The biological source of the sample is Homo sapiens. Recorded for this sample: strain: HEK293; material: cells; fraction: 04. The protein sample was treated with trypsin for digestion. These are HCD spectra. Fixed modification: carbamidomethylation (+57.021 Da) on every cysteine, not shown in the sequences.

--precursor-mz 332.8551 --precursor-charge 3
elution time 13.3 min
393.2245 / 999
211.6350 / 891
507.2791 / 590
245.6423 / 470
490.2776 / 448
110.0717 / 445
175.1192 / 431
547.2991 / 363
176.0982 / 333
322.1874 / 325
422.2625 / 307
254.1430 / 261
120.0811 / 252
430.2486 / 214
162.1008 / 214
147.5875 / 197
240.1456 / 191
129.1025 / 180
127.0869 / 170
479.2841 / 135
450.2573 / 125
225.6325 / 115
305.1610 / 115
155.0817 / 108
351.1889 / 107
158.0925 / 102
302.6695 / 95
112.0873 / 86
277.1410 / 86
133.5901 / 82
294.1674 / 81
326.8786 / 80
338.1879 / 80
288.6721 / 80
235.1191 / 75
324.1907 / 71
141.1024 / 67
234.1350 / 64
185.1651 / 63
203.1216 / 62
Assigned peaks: y_1 +R 175.1192; y_2 +F 322.1874; y_3 +A 393.2245; y_4 +P 490.2776; y_4 2+ 245.6423; y_5 +G 547.2991; y_8 2+ +RGV 430.2486; b_2 +HR 294.1674; b_2 2+ 147.5875; b_3 +G 351.1889; b_3 2+ 176.0982; b_4 +V 450.2573; b_4 2+ 225.6325; b_5 +G 507.2791; b_5 2+ 254.1430; b_6 2+ +P 302.6695; b_7 2+ +A 338.1879; y_1-NH3 158.0925; y_2-NH3 305.1610; b_2-NH3 277.1410; a_4 422.2625; a_5 479.2841; internal GP-CO 127.0869; internal GP 155.0817; immonium H 110.0717; immonium R-NH3 112.0873; immonium F 120.0811
ID: HRGVGPAFR (almost certain)
Modifications: none
Chemical formula: C44H69N17O10
Theoretical neutral mass: 995.5413 Da
Precursor error: +2.1 ppm
Matched intensity: 77%
Backbone bonds with an ion: 8 of 8
From protein: Putative peptidyl-tRNA hydrolase PTRHD1 (PTRHD1, Q6GMV3)
Location: 2-10
Protein's organism: Homo sapiens
Neutral mass: 995.543 Da